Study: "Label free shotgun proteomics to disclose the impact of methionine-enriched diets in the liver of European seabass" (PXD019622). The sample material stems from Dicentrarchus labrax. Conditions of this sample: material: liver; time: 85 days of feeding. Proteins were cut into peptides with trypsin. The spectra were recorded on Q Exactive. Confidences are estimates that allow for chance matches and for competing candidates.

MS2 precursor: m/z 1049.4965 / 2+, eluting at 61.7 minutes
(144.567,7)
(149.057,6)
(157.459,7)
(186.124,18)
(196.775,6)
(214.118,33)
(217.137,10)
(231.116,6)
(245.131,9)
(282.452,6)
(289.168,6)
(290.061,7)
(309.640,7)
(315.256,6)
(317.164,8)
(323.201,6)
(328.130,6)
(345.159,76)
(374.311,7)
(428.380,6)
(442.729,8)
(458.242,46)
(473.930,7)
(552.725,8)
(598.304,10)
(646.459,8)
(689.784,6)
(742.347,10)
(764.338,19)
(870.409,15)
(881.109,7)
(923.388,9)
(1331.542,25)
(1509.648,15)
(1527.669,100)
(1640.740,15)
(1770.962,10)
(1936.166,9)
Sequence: NVMLLPVGSSDDGAHSQNEK (prob. 0.90)
Modified residues: none | Elemental formula: C86H140N26O33S | Precursor error: -0.6 ppm | Backbone bonds with an ion: 7 of 19 | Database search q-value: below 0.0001 | Observed mass: 2096.978 Da | Residues whose order the peaks leave open: N1-V2, P6-V7, G8-D12, G13-A14, H15-K20
Peak labels:
| m/z | ion |
|---|---|
| 186.124 | a2 |
| 214.118 | b2 |
| 217.137 | int ML-CO |
| 231.116 | int VM |
| 245.131 | int ML |
| 317.164 | a3 |
| 328.130 | b3-NH3 |
| 345.159 | b3 |
| 458.242 | b4 |
| 742.347 | y6 |
| 764.338 | y15^2+ |
| 870.409 | y8 |
| 1331.542 | y13 |
| 1509.648 | y15-H2O |
| 1527.669 | y15 |
| 1640.740 | y16 |